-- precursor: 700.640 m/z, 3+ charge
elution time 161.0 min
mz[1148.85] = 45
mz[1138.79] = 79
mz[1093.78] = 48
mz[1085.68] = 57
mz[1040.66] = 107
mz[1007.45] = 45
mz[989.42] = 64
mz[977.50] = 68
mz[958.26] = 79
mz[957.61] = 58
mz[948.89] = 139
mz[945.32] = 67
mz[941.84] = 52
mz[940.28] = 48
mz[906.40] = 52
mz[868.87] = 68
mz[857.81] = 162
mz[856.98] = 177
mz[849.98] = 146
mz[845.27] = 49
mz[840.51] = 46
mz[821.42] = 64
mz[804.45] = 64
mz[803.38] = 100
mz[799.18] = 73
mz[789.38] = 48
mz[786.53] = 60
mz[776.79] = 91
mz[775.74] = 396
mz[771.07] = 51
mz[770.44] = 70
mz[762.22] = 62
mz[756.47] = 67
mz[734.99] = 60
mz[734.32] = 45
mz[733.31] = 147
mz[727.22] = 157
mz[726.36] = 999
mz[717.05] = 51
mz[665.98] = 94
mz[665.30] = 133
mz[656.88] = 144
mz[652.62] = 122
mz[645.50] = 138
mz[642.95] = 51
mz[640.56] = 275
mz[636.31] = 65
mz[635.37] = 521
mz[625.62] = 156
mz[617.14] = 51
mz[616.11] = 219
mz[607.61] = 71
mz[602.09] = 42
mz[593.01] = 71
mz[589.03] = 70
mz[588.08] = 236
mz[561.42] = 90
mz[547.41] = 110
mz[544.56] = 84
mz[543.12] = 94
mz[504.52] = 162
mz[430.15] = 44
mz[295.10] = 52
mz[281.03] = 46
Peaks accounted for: 504.52 = y5, 635.37 = y6, 1093.78 = y10, 547.41 = y10²⁺, 640.56 = y11²⁺, 770.44 = y13²⁺, 957.61 = y16²⁺, 561.42 = b5, 821.42 = b7, 1007.45 = b8, 733.31 = b12²⁺, 799.18 = b13²⁺, 977.50 = b17²⁺, 803.38 = b7-H2O, 636.31 = y6 isotope
Call: SVNEMMEWMNNVMSAQAK [99%]
Monoisotopic mass: 2098.8944 Da
Matched intensity: 26%
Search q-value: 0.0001
From protein: Heat shock protein 105 kDa (HSPH1, Q0IIM3)
Location: 755-772
Measured neutral mass: 2098.898 Da
Stretches of unproven order: S1-V2, N3-M5, M6-E7, M9-V12, S14-A17

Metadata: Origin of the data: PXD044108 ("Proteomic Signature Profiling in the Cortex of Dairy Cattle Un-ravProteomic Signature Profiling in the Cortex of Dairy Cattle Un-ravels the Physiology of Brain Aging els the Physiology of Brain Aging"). The analysed material came from Bos taurus. Recorded for this sample: material: brain cortex; health: healthy; treatment: aged (16-24 years). The proteins were cleaved with trypsin. Mass spectrometer: LTQ Orbitrap. Fragmentation method: CID. Fragments were measured at unit resolution, so match them within 0.5 m/z.